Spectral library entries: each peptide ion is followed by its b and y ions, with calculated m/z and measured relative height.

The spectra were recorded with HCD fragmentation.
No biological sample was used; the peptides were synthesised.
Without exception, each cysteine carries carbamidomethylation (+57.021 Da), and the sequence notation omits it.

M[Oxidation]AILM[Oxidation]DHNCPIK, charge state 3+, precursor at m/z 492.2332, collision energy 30
147.11 689 y1
219.08 190 b2
260.20 50 y2
332.16 170 b3
357.25 170 y3
384.69 110 y6^2+
442.21 150 y7^2+
515.73 370 y8^2+
517.28 100 y4
559.73 50 b9^2+
572.27 999 y9^2+
628.81 440 y10^2+
631.32 210 y5
664.33 240 y11^2+
768.38 120 y6
883.41 140 y7
1030.44 40 y8

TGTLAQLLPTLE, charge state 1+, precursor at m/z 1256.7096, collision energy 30
260.12 90 b3
261.14 140 y2
373.21 190 b4
444.25 250 b5
459.24 719 y4
572.30 619 b6
685.39 999 b7
798.47 400 b8

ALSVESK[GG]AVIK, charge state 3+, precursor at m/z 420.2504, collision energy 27
147.11 260 y1
185.13 380 b2
260.20 190 y2
272.16 50 b3
359.27 90 y3
380.24 40 y6^2+
430.30 170 y4
444.76 90 y7^2+
494.30 110 y8^2+
500.28 60 b9^2+
537.81 220 y9^2+
594.35 40 y10^2+
672.44 100 y5
759.47 440 y6
829.44 20 b7
888.51 999 y7
987.58 50 y8

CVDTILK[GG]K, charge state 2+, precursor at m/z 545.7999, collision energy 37
147.11 210 y1
260.11 350 b2
375.13 180 b3
389.25 999 y2
476.18 90 b4
502.33 639 y3
615.42 210 y4
716.47 260 y5
831.49 799 y6
930.56 100 y7

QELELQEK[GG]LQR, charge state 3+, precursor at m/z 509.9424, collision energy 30
175.12 440 y1
258.11 200 b2
303.18 639 y2
329.70 270 y4^2+
371.19 120 b3
394.22 80 y5^2+
416.26 949 y3
458.25 190 y6^2+
500.24 240 b4
514.80 529 y7^2+
579.32 200 y8^2+
613.32 180 b5
635.86 230 y9^2+
658.40 490 y4
741.38 40 b6
787.44 999 y5
870.42 70 b7
915.50 360 y6
1028.58 110 y7

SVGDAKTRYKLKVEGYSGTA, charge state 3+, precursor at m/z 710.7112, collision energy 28
187.11 465 b2
191.10 418 y2
244.13 46 b3
248.12 70 y3
335.16 70 y4
359.16 46 b4
430.19 23 b5
553.80 93 b10^2+
610.34 46 b11^2+
674.39 70 b12^2+
723.92 139 b13^2+
786.92 46 y14^2+
788.45 186 b14^2+
816.96 70 b15^2+
850.97 46 y15^2+
886.49 163 y16^2+
898.49 442 b16^2+
942.00 302 b17^2+
944.00 70 y17^2+
970.52 558 b18^2+
972.51 999 y18^2+
1021.04 139 b19^2+
1022.05 93 y19^2+
1024.53 23 y10
1106.60 46 b10